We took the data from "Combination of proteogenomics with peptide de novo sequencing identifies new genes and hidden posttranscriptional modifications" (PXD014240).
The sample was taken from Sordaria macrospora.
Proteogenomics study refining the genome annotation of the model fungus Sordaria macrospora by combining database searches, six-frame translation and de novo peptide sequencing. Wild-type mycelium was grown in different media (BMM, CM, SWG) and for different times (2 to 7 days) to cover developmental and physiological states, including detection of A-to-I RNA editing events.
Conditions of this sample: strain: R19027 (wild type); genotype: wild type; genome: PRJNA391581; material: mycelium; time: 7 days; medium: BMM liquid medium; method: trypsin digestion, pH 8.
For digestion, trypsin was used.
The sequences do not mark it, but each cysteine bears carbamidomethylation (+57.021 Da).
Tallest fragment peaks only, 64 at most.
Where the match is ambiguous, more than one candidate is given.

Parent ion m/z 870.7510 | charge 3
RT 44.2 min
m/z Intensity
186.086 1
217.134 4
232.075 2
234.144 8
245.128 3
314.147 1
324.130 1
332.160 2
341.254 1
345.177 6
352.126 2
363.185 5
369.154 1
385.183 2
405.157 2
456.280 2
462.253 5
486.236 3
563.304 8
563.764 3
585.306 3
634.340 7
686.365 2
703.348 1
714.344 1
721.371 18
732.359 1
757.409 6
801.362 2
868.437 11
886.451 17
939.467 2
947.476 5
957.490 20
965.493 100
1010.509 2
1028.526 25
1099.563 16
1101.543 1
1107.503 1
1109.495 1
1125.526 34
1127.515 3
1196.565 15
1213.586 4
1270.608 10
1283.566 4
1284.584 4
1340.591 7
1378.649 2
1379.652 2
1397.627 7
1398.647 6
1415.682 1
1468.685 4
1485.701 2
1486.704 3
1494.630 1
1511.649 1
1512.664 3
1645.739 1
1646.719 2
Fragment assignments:
y(2) +SK: 234.144
y(3) +E: 363.185
y(4) +V: 462.253
y(5) +T: 563.304
y(6) +A: 634.340
y(7) +S: 721.371
y(8) +F: 868.437
y(9) +P: 965.493
y(10) +C: 1125.526
y(11) +A: 1196.565
y(13) +GS: 1340.591
y(14) +G: 1397.627
y(15) +N: 1511.649
b(3) +KVL: 341.254
b(4) +D: 456.280
b(6) +ET: 686.365
b(7) +A: 757.409
b(8) +E: 886.451
b(9) +A: 957.490
b(10) +A: 1028.526
b(11) +A: 1099.563
b(12) +N: 1213.586
b(13) +G: 1270.608
b(16) +GSA: 1485.701
b(17) +C: 1645.739
y(3)-H2O: 345.177
y(7)-H2O: 703.348
y(9)-H2O: 947.476
y(10)-H2O: 1107.503
y(15)-NH3: 1494.630
b(9)-H2O: 939.467
b(10)-H2O: 1010.509
b(16)-NH3: 1468.685
int AN: 186.086
int PF-CO: 217.134
int AC: 232.075
int PF: 245.128
int AANG: 314.147
int PFS: 332.160
int CPF: 405.157
b(16) isotope: 1486.704
Candidate: KVLDETAEAAANGGSACPFSATVESK
Certainty: 0.99
Precursor error: +1.2 ppm
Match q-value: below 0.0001